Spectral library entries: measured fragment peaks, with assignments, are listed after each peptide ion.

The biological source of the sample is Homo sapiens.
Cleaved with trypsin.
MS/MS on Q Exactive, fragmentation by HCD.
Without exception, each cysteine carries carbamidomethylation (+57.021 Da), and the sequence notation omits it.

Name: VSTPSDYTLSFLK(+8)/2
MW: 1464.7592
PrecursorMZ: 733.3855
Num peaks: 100
102.055 40
110.071 32
116.070 15
120.081 94 Imm-F
129.102 20
130.086 7
133.043 58
136.075 57 Imm-Y
137.103 46
137.116 57 y1-18
141.102 53
155.127 86 y1
157.097 32
159.112 29 a2
169.097 88 b2-18
171.075 23
171.113 27
173.128 11
185.092 31
185.128 27
186.087 41
186.124 7
187.107 25 b2
197.128 12
199.071 19
199.107 32
199.180 100
201.087 20
201.122 14
215.138 20
224.139 7
225.123 19
227.175 50
234.132 12
238.118 27
242.150 7
243.133 16
246.127 20
257.123 43
268.128 19
268.211 36 y2
270.147 86 b3-18
274.121 14
282.107 12 PSD-18 internal
283.144 11
298.211 17
299.170 26
300.118 47 PSD internal
301.128 7
314.170 29
325.186 11
329.127 35
340.114 12
345.159 13
370.207 28
372.174 12
381.184 26
399.194 27
412.257 9
415.280 25 y3
435.185 15
438.268 13
443.212 11
463.180 11 PSDY internal
466.265 13
474.201 11
483.291 48
502.311 38 y4
510.226 20
528.237 38
546.217 18
589.810 77 y10(2+)
615.393 29 y5
628.153 7
631.329 48 y11-18(2+)
640.329 13 y11(2+)
641.324 38
641.803 19
642.304 21
677.318 7
716.441 45 y6
746.329 12
752.347 14
764.334 7
770.365 41
831.382 23
841.399 76
879.508 34 y7
881.470 7
954.481 42
994.539 38 y8
995.525 19
1081.561 65 y9
1091.547 13
1114.518 26
1115.502 13
1178.612 92 y10
1180.606 15
1185.542 13
1282.599 26
Match confidence: 0.99